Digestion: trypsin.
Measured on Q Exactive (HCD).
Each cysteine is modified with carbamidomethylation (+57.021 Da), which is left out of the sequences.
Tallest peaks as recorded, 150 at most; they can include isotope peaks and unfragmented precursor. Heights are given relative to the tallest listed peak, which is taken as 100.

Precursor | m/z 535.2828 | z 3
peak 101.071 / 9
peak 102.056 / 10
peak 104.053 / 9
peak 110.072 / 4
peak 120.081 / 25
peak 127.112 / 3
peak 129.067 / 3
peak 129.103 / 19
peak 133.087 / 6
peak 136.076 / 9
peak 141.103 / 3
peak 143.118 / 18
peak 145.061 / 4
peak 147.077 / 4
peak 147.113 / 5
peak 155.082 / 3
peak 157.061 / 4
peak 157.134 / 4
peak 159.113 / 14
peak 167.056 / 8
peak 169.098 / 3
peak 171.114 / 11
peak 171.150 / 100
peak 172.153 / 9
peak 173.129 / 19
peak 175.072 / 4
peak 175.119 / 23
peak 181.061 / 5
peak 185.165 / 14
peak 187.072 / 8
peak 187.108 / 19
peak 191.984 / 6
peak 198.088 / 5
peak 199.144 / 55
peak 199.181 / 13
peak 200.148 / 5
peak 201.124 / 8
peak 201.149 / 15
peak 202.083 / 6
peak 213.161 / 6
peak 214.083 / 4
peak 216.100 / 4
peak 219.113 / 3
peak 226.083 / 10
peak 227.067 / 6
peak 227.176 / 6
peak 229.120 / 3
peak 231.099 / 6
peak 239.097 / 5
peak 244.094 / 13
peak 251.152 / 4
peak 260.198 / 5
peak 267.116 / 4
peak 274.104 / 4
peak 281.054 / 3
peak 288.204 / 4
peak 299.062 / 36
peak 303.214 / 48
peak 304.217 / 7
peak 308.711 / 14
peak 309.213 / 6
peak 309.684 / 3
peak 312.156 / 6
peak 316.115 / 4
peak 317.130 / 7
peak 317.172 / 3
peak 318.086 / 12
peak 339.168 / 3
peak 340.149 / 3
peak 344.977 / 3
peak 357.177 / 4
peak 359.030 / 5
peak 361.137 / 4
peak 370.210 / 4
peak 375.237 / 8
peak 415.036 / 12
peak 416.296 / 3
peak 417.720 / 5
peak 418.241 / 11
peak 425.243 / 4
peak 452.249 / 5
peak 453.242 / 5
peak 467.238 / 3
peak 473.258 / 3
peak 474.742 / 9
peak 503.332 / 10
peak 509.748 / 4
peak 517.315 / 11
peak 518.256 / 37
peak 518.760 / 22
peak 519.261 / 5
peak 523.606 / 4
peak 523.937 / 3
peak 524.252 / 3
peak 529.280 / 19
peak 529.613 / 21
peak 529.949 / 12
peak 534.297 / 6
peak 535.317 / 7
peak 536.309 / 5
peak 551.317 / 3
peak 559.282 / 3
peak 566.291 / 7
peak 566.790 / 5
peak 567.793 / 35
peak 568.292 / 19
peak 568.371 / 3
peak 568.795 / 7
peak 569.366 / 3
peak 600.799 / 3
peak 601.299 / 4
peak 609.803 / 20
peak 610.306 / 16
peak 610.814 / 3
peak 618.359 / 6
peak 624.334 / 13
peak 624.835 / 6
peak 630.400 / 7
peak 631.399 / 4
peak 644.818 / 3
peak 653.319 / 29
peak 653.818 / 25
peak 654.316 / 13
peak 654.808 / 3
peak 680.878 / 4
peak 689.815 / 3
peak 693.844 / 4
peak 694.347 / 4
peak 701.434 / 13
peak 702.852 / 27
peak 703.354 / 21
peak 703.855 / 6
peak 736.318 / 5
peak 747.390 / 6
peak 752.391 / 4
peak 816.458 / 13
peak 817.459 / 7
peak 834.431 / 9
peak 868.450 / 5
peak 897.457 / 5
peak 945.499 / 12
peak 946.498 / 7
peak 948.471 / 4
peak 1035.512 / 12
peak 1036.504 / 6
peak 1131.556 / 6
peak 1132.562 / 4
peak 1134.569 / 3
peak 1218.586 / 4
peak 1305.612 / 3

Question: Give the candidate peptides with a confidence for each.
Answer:
1. QDIIVSNSEDKSIR [99%]

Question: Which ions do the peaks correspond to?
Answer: {"175.119": "y1", "288.204": "y2", "375.237": "y3", "503.332": "y4", "618.359": "y5", "309.684": "y5^2", "834.431": "y7", "417.720": "y7^2", "948.471": "y8", "474.742": "y8^2", "1035.512": "y9", "518.256": "y9^2", "1134.569": "y10", "567.793": "y10^2", "624.334": "y11^2", "680.878": "y12^2", "244.094": "b2", "357.177": "b3", "509.748": "y9-NH3^2", "559.282": "y10-NH3^2", "226.083": "b2-H2O", "227.067": "b2-NH3", "339.168": "b3-H2O", "340.149": "b3-NH3", "452.249": "b4-H2O", "551.317": "b5-H2O", "752.391": "b7-H2O", "101.071": "a1", "216.100": "a2", "529.280": "p-H2O^3", "529.613": "p-NH3^3", "102.056": "immonium E", "518.760": "y9^2 13C", "519.261": "y9^2 13C2", "529.949": "p-NH3^3 13C", "568.292": "y10^2 13C", "568.795": "y10^2 13C2", "624.835": "y11^2 13C"}